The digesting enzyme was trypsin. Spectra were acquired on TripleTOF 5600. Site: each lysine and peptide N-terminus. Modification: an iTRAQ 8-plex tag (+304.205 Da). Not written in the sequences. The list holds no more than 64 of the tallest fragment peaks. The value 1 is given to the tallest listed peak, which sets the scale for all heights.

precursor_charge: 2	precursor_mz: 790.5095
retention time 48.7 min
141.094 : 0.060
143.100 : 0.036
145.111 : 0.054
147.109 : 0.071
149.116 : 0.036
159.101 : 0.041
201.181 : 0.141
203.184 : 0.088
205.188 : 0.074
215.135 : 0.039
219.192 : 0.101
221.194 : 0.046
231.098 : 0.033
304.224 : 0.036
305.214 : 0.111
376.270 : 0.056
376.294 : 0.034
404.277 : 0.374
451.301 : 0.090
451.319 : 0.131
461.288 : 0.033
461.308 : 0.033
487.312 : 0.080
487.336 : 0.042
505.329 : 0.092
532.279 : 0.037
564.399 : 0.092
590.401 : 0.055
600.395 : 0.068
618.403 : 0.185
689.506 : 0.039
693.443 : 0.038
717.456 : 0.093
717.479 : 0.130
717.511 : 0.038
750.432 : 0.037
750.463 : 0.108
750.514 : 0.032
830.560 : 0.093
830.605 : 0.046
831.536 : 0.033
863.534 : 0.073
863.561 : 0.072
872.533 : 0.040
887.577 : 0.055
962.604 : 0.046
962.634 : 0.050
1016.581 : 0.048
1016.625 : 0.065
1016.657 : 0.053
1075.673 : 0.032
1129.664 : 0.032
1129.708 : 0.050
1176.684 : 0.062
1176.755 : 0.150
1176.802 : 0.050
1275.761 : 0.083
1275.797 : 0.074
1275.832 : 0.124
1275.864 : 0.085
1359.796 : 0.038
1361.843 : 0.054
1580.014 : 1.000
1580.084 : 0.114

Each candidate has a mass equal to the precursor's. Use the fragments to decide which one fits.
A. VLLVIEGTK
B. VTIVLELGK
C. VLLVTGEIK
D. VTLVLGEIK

(D)

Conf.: firm, 99%
Fragment matches: y1 (451.319), y2 (564.399), y3 (693.443), y4 (750.463), y5 (863.561), y6 (962.604), y7 (1075.673), y8 (1176.755), b1 (404.277), b2 (505.329), b3 (618.403), b4 (717.479), b5 (830.560), b6 (887.577), b7 (1016.625), b8 (1129.708), b2-H2O (487.312), b3-H2O (600.395), a1 (376.294), a3 (590.401), precursor (1580.014), cleaved tag (305.214)